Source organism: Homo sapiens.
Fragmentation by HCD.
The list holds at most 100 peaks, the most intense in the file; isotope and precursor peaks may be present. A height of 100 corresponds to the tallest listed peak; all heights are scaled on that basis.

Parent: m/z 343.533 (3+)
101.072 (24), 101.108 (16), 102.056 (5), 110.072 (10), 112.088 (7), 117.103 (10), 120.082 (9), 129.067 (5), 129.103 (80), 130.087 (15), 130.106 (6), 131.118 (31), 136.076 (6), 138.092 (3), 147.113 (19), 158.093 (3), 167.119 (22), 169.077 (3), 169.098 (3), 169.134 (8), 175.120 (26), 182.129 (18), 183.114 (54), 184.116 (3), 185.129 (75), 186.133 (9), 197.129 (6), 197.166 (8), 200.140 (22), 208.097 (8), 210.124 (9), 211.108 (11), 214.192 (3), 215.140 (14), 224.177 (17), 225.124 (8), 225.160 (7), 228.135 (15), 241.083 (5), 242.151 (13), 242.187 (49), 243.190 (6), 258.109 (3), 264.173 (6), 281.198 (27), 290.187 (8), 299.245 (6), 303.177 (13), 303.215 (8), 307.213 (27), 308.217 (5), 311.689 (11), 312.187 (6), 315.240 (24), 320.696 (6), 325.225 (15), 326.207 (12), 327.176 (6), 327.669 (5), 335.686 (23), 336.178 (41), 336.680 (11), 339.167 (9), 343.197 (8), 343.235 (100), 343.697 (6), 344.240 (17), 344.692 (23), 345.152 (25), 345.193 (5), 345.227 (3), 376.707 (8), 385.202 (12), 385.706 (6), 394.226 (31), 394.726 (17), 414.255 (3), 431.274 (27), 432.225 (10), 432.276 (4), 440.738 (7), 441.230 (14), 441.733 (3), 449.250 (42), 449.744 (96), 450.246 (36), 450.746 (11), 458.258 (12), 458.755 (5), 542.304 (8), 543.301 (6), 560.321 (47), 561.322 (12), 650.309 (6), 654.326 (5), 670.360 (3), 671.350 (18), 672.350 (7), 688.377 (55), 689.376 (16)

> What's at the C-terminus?
Lysine, K.

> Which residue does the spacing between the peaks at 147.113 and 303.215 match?
Gap of 156.102 observed, consistent with residue mass 156.101 for arginine (R).

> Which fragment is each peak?
147.113 (y1); 303.215 (y2); 431.274 (y3); 560.321 (y4); 688.377 (y5); 394.226 (y6++); 458.258 (y7++); 242.151 (b2); 129.103 (y1-H2O); 130.087 (y1-NH3); 542.304 (y4-H2O); 670.360 (y5-H2O); 671.350 (y5-NH3); 335.686 (y5-H2O++); 336.178 (y5-NH3++); 449.250 (y7-H2O++); 449.744 (y7-NH3++); 225.124 (b2-NH3); 101.072 (Imm-Q); 101.108 (Imm-K); 102.056 (Imm-E); 112.088 (Imm-R-NH3); 130.106 (y1-H2O M+1); 336.680 (y5-NH3++ M+1); 394.726 (y6++ M+1); 432.276 (y3 M+1); 450.246 (y7-NH3++ M+1); 450.746 (y7-NH3++ M+2); 561.322 (y4 M+1); 672.350 (y5-NH3 M+1); 689.376 (y5 M+1)

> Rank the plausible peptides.
  LQVQEQRK (99%)

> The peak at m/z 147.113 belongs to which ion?
It is y1 at m/z 147.113: the last residue (K), charge 1+.

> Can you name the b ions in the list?
b2.